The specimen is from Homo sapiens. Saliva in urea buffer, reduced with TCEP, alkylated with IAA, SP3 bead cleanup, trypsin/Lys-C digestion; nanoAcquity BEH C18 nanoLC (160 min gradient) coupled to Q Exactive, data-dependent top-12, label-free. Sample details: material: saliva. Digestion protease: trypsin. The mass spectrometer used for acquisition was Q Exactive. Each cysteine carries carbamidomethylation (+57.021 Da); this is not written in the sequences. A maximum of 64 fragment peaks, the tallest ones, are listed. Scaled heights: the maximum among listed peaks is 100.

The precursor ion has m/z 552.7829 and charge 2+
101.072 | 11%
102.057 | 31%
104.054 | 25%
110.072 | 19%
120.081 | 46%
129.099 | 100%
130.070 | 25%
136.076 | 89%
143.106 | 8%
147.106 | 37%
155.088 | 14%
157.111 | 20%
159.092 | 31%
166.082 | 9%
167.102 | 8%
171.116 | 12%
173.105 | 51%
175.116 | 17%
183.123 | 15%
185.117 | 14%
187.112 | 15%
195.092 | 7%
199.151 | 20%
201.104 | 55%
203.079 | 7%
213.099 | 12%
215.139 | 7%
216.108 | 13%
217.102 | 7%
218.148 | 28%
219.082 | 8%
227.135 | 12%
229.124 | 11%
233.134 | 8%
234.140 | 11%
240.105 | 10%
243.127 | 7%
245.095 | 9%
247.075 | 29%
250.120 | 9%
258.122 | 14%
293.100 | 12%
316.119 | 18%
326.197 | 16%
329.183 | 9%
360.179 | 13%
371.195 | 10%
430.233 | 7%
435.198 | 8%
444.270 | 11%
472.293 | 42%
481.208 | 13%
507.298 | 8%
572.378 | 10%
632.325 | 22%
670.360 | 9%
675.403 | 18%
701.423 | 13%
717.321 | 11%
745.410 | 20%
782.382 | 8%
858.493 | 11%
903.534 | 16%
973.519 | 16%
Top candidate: MDLIEQVEK, moderate, 75%
Neutral mass: 1103.551 Da
Fragment matches: 632.325 is y5, 745.410 is y6, 858.493 is y7, 973.519 is y8, 247.075 is b2, 219.082 is a2, 101.072 is imm Q, 102.057 is imm E, 104.054 is imm M